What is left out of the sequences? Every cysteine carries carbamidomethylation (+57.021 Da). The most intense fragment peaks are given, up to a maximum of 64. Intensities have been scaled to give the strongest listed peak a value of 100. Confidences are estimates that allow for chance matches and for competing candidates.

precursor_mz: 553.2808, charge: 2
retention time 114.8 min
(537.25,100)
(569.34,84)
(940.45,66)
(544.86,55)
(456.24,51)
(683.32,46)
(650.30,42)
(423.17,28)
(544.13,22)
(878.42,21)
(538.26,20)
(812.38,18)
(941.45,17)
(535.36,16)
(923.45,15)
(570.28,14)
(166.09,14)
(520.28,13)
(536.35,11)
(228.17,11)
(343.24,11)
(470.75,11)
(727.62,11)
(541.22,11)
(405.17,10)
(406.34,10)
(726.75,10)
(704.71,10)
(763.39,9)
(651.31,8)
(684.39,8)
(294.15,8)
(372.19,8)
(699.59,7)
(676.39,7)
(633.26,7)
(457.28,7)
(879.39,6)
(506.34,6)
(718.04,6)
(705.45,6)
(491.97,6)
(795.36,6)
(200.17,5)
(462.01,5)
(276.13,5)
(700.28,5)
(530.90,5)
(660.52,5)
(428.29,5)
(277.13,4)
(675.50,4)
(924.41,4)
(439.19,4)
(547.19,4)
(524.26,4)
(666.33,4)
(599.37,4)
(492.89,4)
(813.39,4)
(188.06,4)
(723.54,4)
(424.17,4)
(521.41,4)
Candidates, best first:
1. NIDILNEQF [99%]
Modifications: none
Molecular formula: C49H76N12O17
Calculated monoisotopic mass: 1104.5451 Da
Precursor mass error: +1.7 ppm
Intensity explained: 74%
Bonds covered: 7 of 8
Observed mass: 1104.547 Da
Annotation: y1 at 166.09, a2 at 200.17, b2 at 228.17, y2-H2O at 276.13, y2 at 294.15, b3 at 343.24, y3-H2O at 405.17, y3 at 423.17, y3 isotope at 424.17, a4 at 428.29, b4-NH3 at 439.19, b4 at 456.24, b4 isotope at 457.28, y4-NH3 at 520.28, y4-NH3 isotope at 521.41, y4 at 537.25, y4 isotope at 538.26, precursor-H2O^2 at 544.13, b5 at 569.34, b5 isotope at 570.28, y5-NH3 at 633.26, y5 at 650.30, y5 isotope at 651.31, b6-NH3 at 666.33, b6 at 683.32, b6 isotope at 684.39, y6 at 763.39, b7-NH3 at 795.36, b7 at 812.38, b7 isotope at 813.39, y7 at 878.42, y7 isotope at 879.39, b8-NH3 at 923.45, b8-NH3 isotope at 924.41, b8 at 940.45, b8 isotope at 941.45

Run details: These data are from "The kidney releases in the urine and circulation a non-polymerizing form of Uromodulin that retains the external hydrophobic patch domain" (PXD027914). Derived from Homo sapiens. Sample conditions: method: Orbitrap Fusion Lumos, chymotrypsin digest, CID. Protein cleavage by chymotrypsin. The technique used to fragment the peptides was CID. Fragments were measured at unit resolution, so match them within 0.5 m/z.